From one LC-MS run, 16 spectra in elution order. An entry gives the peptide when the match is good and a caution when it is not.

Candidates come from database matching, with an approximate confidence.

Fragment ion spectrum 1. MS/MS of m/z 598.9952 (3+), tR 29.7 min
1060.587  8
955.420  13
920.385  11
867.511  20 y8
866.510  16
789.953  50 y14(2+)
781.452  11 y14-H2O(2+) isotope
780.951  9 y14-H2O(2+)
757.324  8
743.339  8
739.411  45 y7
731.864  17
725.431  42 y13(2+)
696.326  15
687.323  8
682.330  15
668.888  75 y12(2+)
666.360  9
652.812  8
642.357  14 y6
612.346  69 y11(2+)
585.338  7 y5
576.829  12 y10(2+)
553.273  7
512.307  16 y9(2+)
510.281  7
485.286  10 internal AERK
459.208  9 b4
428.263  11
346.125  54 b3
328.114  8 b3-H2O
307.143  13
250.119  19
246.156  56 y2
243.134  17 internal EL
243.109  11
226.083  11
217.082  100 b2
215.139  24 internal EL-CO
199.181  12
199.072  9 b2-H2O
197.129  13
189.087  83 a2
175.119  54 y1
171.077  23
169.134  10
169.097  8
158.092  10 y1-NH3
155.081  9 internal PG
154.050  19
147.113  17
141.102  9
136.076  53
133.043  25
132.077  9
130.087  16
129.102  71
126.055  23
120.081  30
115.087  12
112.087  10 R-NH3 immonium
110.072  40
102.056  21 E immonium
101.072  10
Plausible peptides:
1) SEELLAERKPGPLEAR (very strong, 99%)

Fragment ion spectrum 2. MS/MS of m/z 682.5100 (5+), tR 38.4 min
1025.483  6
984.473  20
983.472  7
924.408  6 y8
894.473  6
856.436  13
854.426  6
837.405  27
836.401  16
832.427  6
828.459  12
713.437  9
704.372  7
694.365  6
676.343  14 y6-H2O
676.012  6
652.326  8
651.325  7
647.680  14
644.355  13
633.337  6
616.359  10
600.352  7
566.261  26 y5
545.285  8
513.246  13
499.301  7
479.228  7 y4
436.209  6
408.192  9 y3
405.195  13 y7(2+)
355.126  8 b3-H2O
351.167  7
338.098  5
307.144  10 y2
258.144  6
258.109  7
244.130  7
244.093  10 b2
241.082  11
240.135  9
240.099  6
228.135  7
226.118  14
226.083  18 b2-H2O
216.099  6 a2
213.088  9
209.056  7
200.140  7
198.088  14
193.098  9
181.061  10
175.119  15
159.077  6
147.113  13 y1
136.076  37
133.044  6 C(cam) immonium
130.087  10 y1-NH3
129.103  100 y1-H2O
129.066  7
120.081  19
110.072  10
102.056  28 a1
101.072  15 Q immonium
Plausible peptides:
1) Q(+0.98)NENEEENLDKEQTGNLKQELDDKSATC(+57.02)K (very weak, 25%)
2) QNENEEENLDKEQTGN(+0.98)LKQELDDKSATC(+57.02)K (very weak, 20%)
3) QNENEEENLDKEQTGNLKQ(+0.98)ELDDKSATC(+57.02)K (very weak, 15%)
4) QN(+0.98)ENEEENLDKEQTGNLKQELDDKSATC(+57.02)K (very weak, 10%)
5) other (very weak, 30%)
The doubt is over which residue is modified.

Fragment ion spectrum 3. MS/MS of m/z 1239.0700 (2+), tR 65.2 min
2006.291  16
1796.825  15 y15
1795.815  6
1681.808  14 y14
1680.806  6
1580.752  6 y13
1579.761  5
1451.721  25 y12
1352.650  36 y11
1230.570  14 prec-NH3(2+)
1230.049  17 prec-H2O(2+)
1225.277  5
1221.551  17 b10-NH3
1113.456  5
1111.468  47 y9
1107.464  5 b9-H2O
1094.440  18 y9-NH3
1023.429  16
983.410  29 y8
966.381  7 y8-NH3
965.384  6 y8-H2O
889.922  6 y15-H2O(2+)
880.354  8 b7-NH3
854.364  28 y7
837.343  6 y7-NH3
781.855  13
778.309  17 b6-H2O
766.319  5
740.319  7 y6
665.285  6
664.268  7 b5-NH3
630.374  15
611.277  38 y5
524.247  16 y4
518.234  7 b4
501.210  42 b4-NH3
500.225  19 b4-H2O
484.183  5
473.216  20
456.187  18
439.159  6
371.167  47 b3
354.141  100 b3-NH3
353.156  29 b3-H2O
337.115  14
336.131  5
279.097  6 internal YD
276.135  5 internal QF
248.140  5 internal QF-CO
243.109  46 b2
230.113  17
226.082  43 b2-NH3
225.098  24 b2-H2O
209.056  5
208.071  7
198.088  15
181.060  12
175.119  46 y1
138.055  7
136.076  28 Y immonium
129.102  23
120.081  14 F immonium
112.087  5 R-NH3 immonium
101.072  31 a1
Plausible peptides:
1) QNQFYDTQ(+0.98)VIKQENESGYER (strong, 95%)

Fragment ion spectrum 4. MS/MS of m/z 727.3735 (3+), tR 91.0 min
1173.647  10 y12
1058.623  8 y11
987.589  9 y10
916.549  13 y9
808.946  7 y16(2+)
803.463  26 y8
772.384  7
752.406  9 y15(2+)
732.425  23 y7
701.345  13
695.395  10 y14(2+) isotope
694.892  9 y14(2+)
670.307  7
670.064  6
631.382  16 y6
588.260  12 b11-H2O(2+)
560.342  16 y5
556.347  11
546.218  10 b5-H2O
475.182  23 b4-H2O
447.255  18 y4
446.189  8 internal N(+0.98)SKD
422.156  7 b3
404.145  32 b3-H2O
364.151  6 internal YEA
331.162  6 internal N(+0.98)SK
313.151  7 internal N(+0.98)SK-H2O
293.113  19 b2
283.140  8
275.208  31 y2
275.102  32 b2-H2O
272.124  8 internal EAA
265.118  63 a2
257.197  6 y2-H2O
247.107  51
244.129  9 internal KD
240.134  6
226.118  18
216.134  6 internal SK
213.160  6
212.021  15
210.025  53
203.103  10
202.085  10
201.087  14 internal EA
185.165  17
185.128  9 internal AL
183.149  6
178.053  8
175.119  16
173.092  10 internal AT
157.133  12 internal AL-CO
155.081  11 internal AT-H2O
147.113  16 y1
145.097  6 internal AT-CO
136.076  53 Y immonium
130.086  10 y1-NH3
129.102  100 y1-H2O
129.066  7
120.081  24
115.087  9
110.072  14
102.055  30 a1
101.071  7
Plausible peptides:
1) EYEAALN(+0.98)SKDAALATALGDKK (very strong, 99%)

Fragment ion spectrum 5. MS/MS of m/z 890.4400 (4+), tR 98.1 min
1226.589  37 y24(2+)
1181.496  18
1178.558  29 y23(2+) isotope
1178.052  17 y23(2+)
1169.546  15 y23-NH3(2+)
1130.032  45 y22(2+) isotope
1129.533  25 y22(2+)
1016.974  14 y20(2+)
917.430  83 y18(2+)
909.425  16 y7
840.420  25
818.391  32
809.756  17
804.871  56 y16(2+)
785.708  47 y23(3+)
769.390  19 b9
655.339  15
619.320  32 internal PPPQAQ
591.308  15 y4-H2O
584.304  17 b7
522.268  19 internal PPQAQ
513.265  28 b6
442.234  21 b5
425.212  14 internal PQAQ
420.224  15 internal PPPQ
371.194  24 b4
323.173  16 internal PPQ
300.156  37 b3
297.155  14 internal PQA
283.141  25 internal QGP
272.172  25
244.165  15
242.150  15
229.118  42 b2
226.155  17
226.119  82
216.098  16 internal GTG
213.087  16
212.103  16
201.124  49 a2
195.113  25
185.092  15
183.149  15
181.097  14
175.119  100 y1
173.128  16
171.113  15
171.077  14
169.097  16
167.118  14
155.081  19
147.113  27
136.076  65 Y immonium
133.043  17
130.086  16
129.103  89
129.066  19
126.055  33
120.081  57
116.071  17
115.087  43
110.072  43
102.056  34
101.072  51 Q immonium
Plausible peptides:
1) DLAAAAAQGPQLPPPQAQPQPSGTGGGVSGQDRYDR (strong, 90%)

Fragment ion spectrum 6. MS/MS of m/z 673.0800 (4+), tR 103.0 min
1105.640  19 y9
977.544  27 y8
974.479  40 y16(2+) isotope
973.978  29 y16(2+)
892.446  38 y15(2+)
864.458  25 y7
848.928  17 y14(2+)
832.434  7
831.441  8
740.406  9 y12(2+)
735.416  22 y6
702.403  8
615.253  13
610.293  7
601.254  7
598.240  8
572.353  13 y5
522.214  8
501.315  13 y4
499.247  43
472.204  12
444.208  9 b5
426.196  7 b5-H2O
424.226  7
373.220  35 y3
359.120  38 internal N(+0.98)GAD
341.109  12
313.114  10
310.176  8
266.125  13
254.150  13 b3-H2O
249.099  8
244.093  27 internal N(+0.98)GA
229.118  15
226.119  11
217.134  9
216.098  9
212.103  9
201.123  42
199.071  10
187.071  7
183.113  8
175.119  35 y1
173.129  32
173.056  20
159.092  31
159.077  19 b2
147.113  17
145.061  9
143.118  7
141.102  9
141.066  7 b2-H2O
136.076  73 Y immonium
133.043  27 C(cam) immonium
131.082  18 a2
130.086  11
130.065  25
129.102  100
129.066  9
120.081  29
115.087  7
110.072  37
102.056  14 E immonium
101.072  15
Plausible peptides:
1) ASLN(+0.98)GADIYSGC(+57.02)C(+57.02)TLKIEYAKPTR (very strong, 99%)

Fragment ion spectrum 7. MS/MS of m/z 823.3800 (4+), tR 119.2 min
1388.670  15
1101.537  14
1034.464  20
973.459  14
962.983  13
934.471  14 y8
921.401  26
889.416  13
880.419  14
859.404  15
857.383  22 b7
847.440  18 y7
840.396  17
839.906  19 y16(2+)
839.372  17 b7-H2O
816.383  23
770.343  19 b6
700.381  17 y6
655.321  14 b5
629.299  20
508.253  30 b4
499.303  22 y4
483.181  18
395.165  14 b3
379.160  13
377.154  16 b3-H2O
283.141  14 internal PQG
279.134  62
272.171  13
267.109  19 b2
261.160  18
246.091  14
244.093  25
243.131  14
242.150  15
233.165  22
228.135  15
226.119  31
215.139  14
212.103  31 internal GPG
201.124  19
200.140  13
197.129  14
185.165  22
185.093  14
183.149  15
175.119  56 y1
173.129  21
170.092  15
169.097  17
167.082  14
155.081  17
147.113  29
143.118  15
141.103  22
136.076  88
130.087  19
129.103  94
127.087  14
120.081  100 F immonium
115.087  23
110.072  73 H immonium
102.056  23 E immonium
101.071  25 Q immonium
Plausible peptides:
1) HEQIFDSPQGPNFN(+0.98)GPHGPGNQSFSNPLNR (weak, 45%)
2) HEQIFDSPQGPNFNGPHGPGN(+0.98)QSFSNPLNR (very weak, 20%)
3) HEQIFDSPQGPNFNGPHGPGNQ(+0.98)SFSNPLNR (very weak, 10%)
4) HEQIFDSPQGPN(+0.98)FNGPHGPGNQSFSNPLNR (very weak, 5%)
5) other (very weak, 20%)
The doubt is over which residue is modified.

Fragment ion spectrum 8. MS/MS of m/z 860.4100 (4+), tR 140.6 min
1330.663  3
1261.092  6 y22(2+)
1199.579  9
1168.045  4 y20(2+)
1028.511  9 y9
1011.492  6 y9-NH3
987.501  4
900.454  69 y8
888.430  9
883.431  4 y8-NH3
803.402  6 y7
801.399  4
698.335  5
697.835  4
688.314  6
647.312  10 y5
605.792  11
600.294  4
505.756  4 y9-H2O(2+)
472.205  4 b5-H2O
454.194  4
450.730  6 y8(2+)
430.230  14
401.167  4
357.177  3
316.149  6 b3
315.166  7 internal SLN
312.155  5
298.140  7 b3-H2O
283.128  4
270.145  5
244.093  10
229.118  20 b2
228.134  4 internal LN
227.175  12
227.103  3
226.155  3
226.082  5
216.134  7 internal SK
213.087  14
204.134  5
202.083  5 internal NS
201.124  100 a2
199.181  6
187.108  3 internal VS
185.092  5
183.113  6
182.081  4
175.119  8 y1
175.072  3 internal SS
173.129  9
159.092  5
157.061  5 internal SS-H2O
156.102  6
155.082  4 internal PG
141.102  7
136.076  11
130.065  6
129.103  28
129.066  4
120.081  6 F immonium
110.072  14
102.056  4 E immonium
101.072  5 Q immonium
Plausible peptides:
1) DISSSLNSLADSNAREFEEESKQPGVSEQQR isolated at M+1 (strong, 90%)

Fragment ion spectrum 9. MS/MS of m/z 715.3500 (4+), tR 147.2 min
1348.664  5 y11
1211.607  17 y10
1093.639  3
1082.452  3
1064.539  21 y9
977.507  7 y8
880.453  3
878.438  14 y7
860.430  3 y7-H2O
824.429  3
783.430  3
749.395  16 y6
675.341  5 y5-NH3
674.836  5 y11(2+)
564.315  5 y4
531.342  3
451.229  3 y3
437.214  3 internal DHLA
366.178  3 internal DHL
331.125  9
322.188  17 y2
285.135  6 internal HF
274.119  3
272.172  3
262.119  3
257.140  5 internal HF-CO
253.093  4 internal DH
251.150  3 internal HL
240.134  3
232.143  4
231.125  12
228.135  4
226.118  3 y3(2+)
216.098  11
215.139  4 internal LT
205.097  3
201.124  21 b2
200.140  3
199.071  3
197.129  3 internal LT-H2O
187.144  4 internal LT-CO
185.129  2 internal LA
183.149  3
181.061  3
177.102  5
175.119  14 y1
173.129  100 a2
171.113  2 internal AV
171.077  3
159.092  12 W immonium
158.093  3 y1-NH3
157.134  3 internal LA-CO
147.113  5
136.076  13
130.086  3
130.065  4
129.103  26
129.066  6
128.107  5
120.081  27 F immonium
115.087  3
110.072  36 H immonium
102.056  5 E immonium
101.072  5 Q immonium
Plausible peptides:
1) SLTN(+0.98)DWEDHLAVKHFSVEGQLEFR (strong, 85%)
2) other (very weak, 15%)

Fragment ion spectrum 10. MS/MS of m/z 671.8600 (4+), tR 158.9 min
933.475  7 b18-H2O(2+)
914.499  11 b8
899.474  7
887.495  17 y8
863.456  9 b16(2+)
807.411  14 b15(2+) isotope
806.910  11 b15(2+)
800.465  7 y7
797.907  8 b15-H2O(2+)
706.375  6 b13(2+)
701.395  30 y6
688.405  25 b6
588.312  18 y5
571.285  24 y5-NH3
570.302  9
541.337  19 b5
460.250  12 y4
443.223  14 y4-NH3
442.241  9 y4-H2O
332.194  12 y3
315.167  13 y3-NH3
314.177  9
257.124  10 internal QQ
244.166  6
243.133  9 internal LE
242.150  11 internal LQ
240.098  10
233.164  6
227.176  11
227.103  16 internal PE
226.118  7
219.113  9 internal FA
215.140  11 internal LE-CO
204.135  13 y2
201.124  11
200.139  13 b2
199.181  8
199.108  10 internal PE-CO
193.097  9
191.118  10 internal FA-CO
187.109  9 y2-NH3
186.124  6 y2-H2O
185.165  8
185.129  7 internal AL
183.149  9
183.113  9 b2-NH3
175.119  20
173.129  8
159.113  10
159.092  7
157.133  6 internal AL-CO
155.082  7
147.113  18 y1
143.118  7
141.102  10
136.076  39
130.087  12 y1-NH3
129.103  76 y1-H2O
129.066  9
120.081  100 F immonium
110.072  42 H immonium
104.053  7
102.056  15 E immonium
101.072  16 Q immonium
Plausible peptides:
1) KALEVFPEFAAAHSNLASVLQQQGK isolated at M+1 (strong, 90%)

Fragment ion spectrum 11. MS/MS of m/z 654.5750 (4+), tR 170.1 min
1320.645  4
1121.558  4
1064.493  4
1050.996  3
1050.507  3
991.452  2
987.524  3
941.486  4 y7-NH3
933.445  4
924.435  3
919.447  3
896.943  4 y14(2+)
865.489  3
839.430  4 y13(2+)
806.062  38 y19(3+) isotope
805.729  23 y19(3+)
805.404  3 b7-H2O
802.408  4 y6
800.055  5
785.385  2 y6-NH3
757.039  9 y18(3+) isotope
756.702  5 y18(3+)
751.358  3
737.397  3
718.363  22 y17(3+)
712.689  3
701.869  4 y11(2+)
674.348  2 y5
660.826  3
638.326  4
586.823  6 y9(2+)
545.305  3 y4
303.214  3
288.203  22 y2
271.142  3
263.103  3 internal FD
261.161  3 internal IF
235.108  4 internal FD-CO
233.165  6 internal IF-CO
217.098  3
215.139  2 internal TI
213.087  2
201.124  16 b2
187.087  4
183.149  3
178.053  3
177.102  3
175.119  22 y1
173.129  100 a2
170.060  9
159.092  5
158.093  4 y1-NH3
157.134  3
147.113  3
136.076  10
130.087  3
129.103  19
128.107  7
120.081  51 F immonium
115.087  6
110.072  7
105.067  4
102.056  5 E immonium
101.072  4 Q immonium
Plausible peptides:
1) SIFDGFRDFQTETIRQEQELR (very strong, 99%)

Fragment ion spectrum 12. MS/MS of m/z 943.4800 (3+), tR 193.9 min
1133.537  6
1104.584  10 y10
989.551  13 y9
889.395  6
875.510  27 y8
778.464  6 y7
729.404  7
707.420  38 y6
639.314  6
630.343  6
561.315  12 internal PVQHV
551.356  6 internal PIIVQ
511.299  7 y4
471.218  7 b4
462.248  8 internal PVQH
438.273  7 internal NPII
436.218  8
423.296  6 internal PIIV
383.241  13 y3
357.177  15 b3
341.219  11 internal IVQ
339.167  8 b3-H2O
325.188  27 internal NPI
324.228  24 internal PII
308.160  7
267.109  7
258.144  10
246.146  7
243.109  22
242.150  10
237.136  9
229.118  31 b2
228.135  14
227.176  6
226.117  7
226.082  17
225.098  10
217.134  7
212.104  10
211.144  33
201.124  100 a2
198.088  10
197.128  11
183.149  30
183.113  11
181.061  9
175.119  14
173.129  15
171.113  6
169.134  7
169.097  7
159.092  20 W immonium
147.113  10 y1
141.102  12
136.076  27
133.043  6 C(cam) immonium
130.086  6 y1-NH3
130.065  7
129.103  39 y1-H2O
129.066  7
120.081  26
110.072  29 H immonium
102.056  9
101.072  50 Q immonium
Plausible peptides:
1) DLQNPIIVQLC(+57.02)DQWDNPAPVQHVK isolated at M+1 (strong, 90%)

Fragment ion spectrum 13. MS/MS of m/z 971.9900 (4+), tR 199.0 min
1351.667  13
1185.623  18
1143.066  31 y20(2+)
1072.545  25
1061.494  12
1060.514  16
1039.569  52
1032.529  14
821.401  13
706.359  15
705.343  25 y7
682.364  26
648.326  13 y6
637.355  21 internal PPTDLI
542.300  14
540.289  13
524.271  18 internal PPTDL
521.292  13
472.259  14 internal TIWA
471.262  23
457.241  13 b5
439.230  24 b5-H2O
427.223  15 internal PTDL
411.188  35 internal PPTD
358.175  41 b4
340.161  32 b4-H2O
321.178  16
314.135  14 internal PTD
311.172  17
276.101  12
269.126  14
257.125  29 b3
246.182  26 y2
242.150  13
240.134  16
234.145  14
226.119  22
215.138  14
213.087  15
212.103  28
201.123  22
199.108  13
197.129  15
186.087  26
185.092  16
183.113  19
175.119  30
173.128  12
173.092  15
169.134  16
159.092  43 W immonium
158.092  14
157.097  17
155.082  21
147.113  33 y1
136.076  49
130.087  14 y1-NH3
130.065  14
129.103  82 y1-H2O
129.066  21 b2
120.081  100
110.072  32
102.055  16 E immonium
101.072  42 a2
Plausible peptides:
1) AGQTVTIWAANAGVTASPPTDLIWKNQNSWGTGEDVK isolated at M+1 (strong, 90%)

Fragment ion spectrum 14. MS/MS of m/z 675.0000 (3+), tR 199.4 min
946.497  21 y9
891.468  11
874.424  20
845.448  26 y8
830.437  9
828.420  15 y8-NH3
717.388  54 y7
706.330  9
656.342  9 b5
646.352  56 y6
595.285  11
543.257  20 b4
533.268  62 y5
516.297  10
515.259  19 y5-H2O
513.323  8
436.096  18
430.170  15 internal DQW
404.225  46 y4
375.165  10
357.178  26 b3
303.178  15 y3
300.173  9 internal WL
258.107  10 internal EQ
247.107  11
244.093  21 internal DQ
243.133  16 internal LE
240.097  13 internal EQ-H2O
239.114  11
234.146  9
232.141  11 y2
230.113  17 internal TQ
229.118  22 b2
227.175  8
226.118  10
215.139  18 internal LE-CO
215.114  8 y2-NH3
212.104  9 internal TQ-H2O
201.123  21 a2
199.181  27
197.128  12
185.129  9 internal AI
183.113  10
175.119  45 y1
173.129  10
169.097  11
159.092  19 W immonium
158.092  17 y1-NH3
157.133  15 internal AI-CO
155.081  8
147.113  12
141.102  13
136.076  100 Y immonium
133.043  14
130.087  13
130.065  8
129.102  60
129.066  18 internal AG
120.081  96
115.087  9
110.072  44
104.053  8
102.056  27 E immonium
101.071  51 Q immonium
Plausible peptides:
1) IDQWLEQYTQAIETAGR isolated at M+1 (weak, 60%)
2) IDQWLEQ(+0.98)YTQAIETAGR (very weak, 30%)
Either deamidation, or the instrument picked a heavier isotope.

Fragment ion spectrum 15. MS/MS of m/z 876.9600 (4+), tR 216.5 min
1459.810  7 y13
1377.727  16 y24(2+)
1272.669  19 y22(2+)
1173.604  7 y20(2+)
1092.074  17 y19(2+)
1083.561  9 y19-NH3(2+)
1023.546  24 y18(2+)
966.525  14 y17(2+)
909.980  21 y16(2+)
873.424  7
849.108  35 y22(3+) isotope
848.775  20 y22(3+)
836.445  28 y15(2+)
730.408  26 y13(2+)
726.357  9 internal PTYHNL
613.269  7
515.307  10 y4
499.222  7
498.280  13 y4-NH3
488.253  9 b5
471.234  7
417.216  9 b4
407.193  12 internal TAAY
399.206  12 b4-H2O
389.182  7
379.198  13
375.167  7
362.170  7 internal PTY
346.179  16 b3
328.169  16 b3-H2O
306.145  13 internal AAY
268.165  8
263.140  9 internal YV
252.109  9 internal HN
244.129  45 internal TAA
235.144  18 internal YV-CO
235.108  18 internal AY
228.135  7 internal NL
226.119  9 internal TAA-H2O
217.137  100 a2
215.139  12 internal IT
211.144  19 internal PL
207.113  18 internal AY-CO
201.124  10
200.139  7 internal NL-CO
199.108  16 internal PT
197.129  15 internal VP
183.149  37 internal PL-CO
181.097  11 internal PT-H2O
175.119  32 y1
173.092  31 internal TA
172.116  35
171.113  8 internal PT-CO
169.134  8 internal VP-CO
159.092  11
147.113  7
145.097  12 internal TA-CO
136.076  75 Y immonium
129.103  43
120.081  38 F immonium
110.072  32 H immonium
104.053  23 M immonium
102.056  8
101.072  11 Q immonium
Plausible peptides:
1) MITAAYVPLPTYHNLFPDSMTATQLLVPSRR isolated at M+1 (strong, 90%)

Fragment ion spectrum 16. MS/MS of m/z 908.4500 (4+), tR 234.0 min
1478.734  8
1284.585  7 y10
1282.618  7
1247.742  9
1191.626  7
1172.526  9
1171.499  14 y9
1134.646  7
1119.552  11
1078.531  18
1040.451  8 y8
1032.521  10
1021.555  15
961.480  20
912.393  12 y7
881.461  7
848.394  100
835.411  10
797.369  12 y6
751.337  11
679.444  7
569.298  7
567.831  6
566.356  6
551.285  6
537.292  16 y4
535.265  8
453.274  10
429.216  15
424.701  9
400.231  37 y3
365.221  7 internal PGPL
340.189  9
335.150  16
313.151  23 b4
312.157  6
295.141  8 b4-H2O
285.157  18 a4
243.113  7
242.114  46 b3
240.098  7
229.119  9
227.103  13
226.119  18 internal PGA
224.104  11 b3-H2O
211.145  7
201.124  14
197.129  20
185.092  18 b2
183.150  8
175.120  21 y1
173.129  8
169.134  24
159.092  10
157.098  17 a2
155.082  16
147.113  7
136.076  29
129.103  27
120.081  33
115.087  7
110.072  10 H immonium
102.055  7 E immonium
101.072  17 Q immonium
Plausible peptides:
1) SPGAPGPLTLKEVEELEQ(+0.98)LTQQLMQDMEHPQR (very weak, 30%)
2) SPGAPGPLTLKEVEELEQLTQ(+0.98)QLMQDMEHPQR (very weak, 30%)
3) SPGAPGPLTLKEVEELEQLTQQ(+0.98)LMQDMEHPQR (very weak, 25%)
4) SPGAPGPLTLKEVEELEQLTQQLMQDMEHPQR isolated at M+1 (very weak, 5%)

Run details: The sample is from Homo sapiens. The sample: material: peripheral blood mononuclear cells; treatment: untreated control; extract: nuclear proteins; method: Q Exactive LC-MS/MS. Digestion: trypsin. Ions fragmented via HCD.